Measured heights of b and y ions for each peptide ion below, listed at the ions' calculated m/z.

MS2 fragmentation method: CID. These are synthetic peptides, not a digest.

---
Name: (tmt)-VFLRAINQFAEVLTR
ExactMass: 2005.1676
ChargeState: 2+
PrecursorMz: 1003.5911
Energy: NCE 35
peak_mz: [329.239, 389.251, 418.237, 476.307, 488.319, 522.332, 539.288, 586.361, 589.391, 617.362, 631.349, 659.895, 688.399, 695.414, 709.399, 745.492, 759.935, 765.941, 809.469, 816.529, 835.467, 839.475, 866.011, 916.535, 929.613, 963.526, 1043.656, 1077.569, 1171.715, 1190.653, 1261.690, 1318.783, 1389.820, 1417.791, 1518.863, 1530.875, 1617.931, 1677.943, 1731.016, 1832.063]
RelativeIntensity: [110, 50, 10, 190, 460, 20, 30, 110, 160, 80, 20, 130, 80, 210, 140, 270, 790, 140, 1000, 100, 170, 60, 310, 340, 140, 170, 160, 190, 100, 160, 500, 80, 160, 200, 670, 60, 170, 10, 90, 240]
assignment: ["b1", "y3", "y7^2", "b2", "y4", "b7^2", "y9^2", "b8^2", "b3", "y5", "y11^2", "b9^2", "y6", "b10^2", "y12^2", "b4", "b11^2", "y13^2", "b12^2", "b5", "y7", "y14^2", "b13^2", "b14^2", "b6", "y8", "b7", "y9", "b8", "y10", "y11", "b9", "b10", "y12", "b11", "y13", "b12", "y14", "b13", "b14"]

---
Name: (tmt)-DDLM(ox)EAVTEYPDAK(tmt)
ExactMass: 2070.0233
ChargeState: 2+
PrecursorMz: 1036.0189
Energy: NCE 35
peak_mz: [345.197, 376.276, 447.313, 460.224, 573.308, 659.393, 822.456, 849.386, 920.423, 951.498, 1019.492, 1052.546, 1120.539, 1151.615, 1222.652, 1249.582, 1351.694, 1412.645, 1611.814, 1624.725]
RelativeIntensity: [62, 62, 1000, 312, 125, 688, 625, 188, 250, 188, 250, 500, 62, 250, 250, 312, 125, 250, 62, 312]
assignment: ["b1", "y1", "y2", "b2", "b3", "y4", "y5", "b5", "b6", "y6", "b7", "y7", "b8", "y8", "y9", "b9", "y10", "b10", "y12", "b12"]

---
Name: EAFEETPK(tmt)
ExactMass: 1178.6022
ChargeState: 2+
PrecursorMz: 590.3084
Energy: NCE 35
peak_mz: [201.087, 348.155, 376.276, 473.328, 477.198, 490.269, 525.787, 574.376, 606.241, 703.419, 707.288, 804.341, 832.461]
RelativeIntensity: [10, 30, 90, 1000, 90, 120, 20, 320, 80, 160, 300, 10, 80]
assignment: ["b2", "b3", "y1", "y2", "b4", "y6^2", "y7^2", "y3", "b5", "y4", "b6", "b7", "y5"]

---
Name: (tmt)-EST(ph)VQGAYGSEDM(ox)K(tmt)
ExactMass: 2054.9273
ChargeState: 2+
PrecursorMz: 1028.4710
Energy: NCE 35
peak_mz: [359.213, 376.276, 446.245, 523.311, 537.752, 627.259, 638.338, 665.811, 715.345, 726.327, 767.381, 805.852, 849.368, 854.413, 911.434, 982.444, 1074.497, 1145.535, 1202.556, 1289.561, 1330.615, 1418.604, 1429.683, 1533.631, 1610.697, 1680.666, 1697.729]
RelativeIntensity: [280, 170, 140, 890, 20, 220, 180, 30, 60, 100, 110, 50, 30, 1000, 940, 710, 600, 770, 950, 10, 550, 210, 960, 760, 20, 60, 110]
assignment: ["b1", "y1", "b2", "y2", "y7^2", "b3", "y3", "y10^2", "y11^2", "b4", "y4", "y12^2", "y13^2", "y5", "y6", "b7", "y7", "y8", "y9", "b10", "y10", "b11", "y11", "b12", "y12", "b13", "y13"]

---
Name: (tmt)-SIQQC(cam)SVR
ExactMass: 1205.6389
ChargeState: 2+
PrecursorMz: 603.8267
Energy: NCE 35
peak_mz: [175.119, 274.187, 317.202, 361.219, 430.286, 521.250, 558.345, 649.309, 686.403, 777.367, 846.434, 890.451, 933.466, 1032.535]
RelativeIntensity: [100, 90, 280, 80, 380, 140, 1000, 180, 390, 370, 260, 350, 390, 390]
assignment: ["y1", "y2", "b1", "y3", "b2", "y4", "b3", "y5", "b4", "y6", "b5", "y7", "b6", "b7"]

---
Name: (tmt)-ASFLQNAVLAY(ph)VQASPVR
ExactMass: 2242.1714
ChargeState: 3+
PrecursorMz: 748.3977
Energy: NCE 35
peak_mz: [301.207, 329.188, 371.240, 458.272, 529.309, 535.308, 592.297, 641.831, 648.392, 657.368, 677.350, 734.371, 756.436, 776.450, 890.493, 928.477, 961.530, 999.466, 1060.599, 1070.503, 1173.683, 1183.587, 1244.720, 1487.750]
RelativeIntensity: [23, 47, 233, 907, 186, 47, 163, 47, 93, 140, 70, 1000, 93, 93, 47, 70, 93, 186, 279, 116, 140, 116, 70, 47]
assignment: ["b1", "y6^2", "y3", "y4", "y5", "b3", "y10^2", "y11^2", "b4", "y6", "y12^2", "y13^2", "y7", "b5", "b6", "y16^2", "b7", "y8", "b8", "y9", "b9", "y10", "b10", "b11"]